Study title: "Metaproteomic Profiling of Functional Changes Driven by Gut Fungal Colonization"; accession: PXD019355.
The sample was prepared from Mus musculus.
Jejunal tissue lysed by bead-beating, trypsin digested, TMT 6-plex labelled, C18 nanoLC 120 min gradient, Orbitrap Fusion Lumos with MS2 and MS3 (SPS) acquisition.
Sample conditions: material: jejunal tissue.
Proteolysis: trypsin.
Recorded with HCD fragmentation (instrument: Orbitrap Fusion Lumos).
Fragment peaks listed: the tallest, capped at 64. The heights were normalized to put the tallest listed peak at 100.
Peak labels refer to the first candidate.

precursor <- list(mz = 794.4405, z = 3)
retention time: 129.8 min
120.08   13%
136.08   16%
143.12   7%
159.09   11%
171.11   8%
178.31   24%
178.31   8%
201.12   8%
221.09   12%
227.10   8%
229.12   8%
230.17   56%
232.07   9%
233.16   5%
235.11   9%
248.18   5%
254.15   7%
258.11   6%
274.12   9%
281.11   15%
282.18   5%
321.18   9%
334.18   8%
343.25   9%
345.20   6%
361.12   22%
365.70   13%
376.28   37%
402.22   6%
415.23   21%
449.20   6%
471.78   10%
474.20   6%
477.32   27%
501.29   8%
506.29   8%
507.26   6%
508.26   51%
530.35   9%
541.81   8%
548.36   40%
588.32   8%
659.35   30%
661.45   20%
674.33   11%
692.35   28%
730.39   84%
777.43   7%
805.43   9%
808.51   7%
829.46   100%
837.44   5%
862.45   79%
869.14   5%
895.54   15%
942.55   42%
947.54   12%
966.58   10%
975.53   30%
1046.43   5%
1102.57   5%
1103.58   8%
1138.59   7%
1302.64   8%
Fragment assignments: {"376.28": "y1 +K[+229.1629]", "477.32": "y2 +T", "548.36": "y3 +A", "661.45": "y4 +L", "808.51": "y5 +F", "895.54": "y6 +S", "966.58": "y7 +A", "345.20": "b1 +[+229.1629]-D", "402.22": "b2 +G", "501.29": "b3 +V", "588.32": "b4 +S", "659.35": "b5 +A", "730.39": "b6 +A", "829.46": "b7 +V", "942.55": "b8 +I", "1102.57": "b9 +C[+57.0215]", "1302.64": "b11 +AE", "530.35": "y3-H2O", "143.12": "internal AV-CO", "171.11": "internal AV", "232.07": "internal C[+57.0215]A", "235.11": "internal SF", "274.12": "internal IC[+57.0215]", "361.12": "internal C[+57.0215]AE", "474.20": "internal IC[+57.0215]AE", "120.08": "F immonium", "230.17": "tag ion"}
Best match: [+229.1629]-DGVSAAVIC[+57.0215]AELASFLATK[+229.1629] [99%]
Chemical formula: C100[13C]8H179N23[15N]2O32S
Calculated monoisotopic mass: 2380.3078 Da
Explained intensity: 55%
Cleavages seen: 17 of 18
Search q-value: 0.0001
Protein match: Phosphopentomutase (Pgm2, Q7TSV4)
Residues the ladder does not order: A10-E11